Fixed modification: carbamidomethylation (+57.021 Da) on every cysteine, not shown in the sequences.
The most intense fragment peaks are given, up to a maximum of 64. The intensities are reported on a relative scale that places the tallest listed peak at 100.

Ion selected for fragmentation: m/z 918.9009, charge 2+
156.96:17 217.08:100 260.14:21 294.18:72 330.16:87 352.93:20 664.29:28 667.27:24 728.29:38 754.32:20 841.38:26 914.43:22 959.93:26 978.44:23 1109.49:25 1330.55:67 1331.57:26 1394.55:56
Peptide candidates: {"TDILGDEDHLGDM[Oxidation]DFK": 0.90}
Modifications: oxidation on M13; Backbone bonds with an ion: 7 of 15; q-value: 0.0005; Source protein: Polyribonucleotide nucleotidyltransferase (pnp, Q1LPW7); Protein's organism: Cupriavidus metallidurans; Peptide ends: one end was not made by the enzyme; Stretches of unproven order: T1-D2, G5-D8, G11-D14, F15-K16
Assigned peaks: 217.08: b2; 294.18: y2; 330.16: b3; 664.29: y6-CH4SO; 728.29: y6; 754.32: y13++; 841.38: y7; 914.43: y8-CH4SO; 978.44: y8; 1330.55: y12-CH4SO; 1394.55: y12

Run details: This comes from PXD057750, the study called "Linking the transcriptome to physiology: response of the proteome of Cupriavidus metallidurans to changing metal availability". The biological source of the sample is Cupriavidus metallidurans CH34. Recorded for this sample: medium: Tris-buffered mineral salt medium with sodium gluconate. Digestion: trypsin. Setup: Orbitrap Exploris 480, HCD.